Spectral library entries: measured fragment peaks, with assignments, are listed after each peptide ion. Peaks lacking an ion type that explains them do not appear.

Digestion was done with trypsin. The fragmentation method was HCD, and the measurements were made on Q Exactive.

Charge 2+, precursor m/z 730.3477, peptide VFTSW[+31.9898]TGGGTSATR
<peaks>
189.0869 <8> "int TS"
219.1494 <40> "a2"
231.1132 <5> "int FT-H2O"
247.1440 <27> "b2"
249.1232 <9> "int FT"
259.1403 <4> "y2-NH3"
276.1662 <6> "y2"
288.0977 <6> "int SW[+31.9898]-H2O"
306.1078 <4> "int SW[+31.9898]"
330.1801 <8> "b3-H2O"
347.2055 <4> "y3"
348.1920 <4> "b3"
417.2156 <6> "b4-H2O"
434.2373 <9> "y4"
535.2881 <4> "y5"
592.3078 <6> "y6"
649.3306 <18> "y7"
688.3365 <5> "y8-H2O"
706.3484 <54> "y8"
789.3800 <12> "y9-H2O"
807.3967 <100> "y9"
1007.4569 <10> "y10-H2O"
1025.4630 <19> "y10"
1094.5005 <5> "y11-H2O"
1095.4821 <4> "b11-H2O"
1112.5001 <23> "y11"
1195.5272 <6> "y12-H2O"
1213.5488 <22> "y12"
</peaks>
Conf.: probable